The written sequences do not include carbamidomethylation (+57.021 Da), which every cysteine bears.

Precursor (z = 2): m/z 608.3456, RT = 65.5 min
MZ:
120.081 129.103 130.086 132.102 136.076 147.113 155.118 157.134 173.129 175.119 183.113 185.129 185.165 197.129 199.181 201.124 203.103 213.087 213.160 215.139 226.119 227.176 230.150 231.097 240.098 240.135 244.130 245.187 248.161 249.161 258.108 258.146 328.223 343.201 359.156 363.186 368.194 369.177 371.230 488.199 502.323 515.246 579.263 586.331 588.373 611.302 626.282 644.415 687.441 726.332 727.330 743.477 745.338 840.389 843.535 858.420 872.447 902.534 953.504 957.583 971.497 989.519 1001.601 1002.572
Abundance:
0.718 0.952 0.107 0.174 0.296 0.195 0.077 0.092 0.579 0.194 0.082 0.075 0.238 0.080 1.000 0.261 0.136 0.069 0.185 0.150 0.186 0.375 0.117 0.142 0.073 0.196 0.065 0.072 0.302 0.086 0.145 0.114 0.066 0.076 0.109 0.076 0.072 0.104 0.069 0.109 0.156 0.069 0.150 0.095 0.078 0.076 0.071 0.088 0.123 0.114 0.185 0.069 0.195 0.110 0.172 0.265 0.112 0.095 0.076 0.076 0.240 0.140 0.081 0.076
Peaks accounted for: 132.102 (y1), 245.187 (y2), 502.323 (y4), 989.519 (y8), 227.176 (b2), 328.223 (b3), 971.497 (b8), 953.504 (b8-H2O), 199.181 (a2), 359.156 (TEQ internal), 371.230 (KEL internal), 488.199 (TEQE internal), 515.246 (EQEK internal)
Peptide call: ILTEQEKELI (confidence 0.95)
Modifications: none
Precursor mass error: +0.7 ppm
Share of listed intensity explained: 24%

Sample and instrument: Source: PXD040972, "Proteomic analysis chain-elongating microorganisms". Sample conditions: organism: Clostridium kluyveri-dominated enrichment culture; material: cell pellet; medium: mineral medium. Cleaved with trypsin. The mass spectrometer used was Q Exactive, with HCD as the fragmentation method.